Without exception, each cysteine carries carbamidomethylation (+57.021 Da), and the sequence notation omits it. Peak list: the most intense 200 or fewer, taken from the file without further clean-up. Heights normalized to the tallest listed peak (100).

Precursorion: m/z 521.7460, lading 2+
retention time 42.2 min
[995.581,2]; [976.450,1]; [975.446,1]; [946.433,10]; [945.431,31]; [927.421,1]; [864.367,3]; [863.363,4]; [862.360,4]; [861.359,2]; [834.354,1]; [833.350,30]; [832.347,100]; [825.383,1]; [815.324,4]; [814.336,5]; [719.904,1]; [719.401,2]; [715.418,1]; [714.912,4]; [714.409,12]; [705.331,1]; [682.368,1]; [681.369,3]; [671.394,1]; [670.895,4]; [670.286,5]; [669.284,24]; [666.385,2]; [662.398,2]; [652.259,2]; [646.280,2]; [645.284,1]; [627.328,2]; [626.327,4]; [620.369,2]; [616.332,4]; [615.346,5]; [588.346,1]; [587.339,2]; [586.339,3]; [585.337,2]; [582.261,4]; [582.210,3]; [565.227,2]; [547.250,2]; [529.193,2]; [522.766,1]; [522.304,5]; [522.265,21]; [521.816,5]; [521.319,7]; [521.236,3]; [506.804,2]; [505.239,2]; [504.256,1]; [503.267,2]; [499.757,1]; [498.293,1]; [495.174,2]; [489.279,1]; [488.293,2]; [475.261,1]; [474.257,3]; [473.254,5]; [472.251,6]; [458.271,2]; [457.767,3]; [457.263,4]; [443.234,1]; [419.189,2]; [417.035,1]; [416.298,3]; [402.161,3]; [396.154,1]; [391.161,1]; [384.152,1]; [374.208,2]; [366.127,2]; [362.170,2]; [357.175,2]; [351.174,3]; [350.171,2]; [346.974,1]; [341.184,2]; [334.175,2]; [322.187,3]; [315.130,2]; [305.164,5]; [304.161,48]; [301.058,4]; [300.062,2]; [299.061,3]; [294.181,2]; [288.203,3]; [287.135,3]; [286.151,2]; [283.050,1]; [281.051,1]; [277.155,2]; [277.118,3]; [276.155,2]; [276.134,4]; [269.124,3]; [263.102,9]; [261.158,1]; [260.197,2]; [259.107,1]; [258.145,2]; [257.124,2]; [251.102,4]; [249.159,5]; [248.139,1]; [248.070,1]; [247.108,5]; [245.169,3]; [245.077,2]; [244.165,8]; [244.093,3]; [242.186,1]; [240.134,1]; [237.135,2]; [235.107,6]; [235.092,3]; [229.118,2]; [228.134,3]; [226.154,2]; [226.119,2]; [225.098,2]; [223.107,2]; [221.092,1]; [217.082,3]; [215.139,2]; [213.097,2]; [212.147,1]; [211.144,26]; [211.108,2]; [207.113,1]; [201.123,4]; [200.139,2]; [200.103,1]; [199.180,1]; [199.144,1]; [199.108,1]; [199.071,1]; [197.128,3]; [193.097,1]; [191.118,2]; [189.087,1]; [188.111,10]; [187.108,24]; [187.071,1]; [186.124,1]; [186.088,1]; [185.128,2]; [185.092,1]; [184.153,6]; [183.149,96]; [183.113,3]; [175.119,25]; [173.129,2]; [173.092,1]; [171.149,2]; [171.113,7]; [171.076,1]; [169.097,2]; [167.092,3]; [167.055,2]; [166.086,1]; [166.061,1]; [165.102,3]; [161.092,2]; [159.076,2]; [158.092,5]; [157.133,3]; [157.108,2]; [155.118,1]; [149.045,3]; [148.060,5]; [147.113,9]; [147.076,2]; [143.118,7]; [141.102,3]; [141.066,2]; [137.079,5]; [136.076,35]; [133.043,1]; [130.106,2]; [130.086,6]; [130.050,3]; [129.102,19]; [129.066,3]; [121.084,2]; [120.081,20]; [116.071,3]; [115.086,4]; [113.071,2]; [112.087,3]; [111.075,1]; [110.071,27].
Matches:
* PIYSYDER (very strong)
PTMs: none
Elemental formula: C47H67N11O16
Mass error: +0.7 ppm
Matched intensity: 50%
Backbone bonds with an ion: 6 of 7
Precursor neutral mass: 1041.477 Da
Fragment annotation:
y1	175.119
y2	304.161
y3	419.189
y5	669.284
y6	832.347
y7	945.431
b2	211.144
b3	374.208
y1-H2O	157.108
y1-NH3	158.092
y2-H2O	286.151
y2-NH3	287.135
y3-NH3	402.161
y4-NH3	565.227
y5-NH3	652.259
y6-H2O	814.336
y6-NH3	815.324
y7-H2O	927.421
a2	183.149
int. DE-CO	217.082
int. YS-CO	223.107
int. DE	245.077
int. IY-CO	249.159
int. YS	251.102
int. IY	277.155
int. SYD	366.127
int. SYDE	495.174
int. YSYD	529.193
immonium R-NH3	112.087
immonium Y	136.076
immonium Y isotope	137.079
a2 isotope	184.153
b2 isotope	212.147
y2 isotope	305.164
y5 isotope	670.286
y6 isotope	833.350
y6 2nd isotope	834.354
y7 isotope	946.433

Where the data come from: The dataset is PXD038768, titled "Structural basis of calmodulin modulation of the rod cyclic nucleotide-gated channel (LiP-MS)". Sampled organism(s): Bos taurus. Limited proteolysis coupled to mass spectrometry (LiP-MS) was used to map structural changes in the rod cyclic nucleotide-gated channel when it binds calmodulin, directly in native bovine rod outer segment membranes. Membrane suspensions were incubated with increasing amounts of calmodulin (0-3 ug) and briefly digested with proteinase K (LiP), or mock-treated with water as trypsin-only controls, in quadruplicates. Recorded for this sample: material: rod outer segment membranes. Digestion enzyme: trypsin. MS2 spectra: HCD, acquired on Orbitrap Exploris 480.